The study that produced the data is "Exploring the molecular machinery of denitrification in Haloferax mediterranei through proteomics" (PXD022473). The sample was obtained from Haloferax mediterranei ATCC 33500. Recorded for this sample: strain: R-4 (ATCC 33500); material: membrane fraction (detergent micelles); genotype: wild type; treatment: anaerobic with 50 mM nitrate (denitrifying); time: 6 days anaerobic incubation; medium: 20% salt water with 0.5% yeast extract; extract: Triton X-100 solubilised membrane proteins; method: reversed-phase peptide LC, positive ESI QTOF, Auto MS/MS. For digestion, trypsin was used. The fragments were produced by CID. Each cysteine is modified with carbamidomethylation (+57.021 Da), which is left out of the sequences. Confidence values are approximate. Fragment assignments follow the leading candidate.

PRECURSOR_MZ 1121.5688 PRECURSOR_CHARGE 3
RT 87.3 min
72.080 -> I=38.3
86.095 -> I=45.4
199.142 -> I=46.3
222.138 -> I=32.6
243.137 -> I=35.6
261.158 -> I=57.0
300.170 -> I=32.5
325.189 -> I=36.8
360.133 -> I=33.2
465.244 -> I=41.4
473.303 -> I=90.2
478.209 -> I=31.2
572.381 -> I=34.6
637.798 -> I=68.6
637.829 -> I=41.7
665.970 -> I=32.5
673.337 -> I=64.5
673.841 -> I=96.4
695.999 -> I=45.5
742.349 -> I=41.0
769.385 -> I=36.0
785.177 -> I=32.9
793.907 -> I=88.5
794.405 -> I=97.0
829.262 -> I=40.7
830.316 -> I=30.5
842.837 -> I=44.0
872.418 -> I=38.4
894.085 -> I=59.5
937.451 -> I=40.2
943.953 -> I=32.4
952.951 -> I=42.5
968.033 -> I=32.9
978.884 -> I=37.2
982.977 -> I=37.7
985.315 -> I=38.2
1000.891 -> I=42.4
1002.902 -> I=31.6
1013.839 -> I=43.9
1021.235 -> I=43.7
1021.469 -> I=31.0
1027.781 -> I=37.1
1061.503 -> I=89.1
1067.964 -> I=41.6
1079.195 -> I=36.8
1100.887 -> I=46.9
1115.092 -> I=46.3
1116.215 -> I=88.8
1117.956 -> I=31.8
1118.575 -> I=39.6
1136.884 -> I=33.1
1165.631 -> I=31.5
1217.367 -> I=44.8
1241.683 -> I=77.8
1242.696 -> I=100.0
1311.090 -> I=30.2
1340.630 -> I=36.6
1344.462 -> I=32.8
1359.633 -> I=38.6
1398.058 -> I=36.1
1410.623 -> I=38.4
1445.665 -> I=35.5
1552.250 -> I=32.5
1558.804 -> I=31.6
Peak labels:
mz,ion
261.158,y2 +NK
473.303,y4 +VL
572.381,y5 +V
1241.683,y11
1558.804,y14 +STE
465.244,b4
742.349,b6 +YN
637.829,b11++
673.337,b12++ +A
793.907,b14++ +IQ
1061.503,b19++
943.953,y17-H2O++
937.451,b17-H2O++
72.080,immonium V
86.095,immonium L/I
673.841,b12++ 13C
794.405,b14++ 13C
1242.696,y11 13C
Best match: IDVHYNPGHIQAIQAM(+15.99)STEPTGDWLVVLNK
Match confidence: 90%
Elemental formula: C150H232N40O46S; Calculated monoisotopic mass: 3361.6765 Da; Share of listed intensity explained: 38%; Bonds covered: 10 of 29; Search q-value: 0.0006; Organism: Haloferax mediterranei; Observed mass: 3361.685 Da; Residues the ladder does not order: I1-H4, Y5-N6, P7-Q11, I13-Q14, A15-M16, S17-E19, P20-L25, V27-L28, N29-K30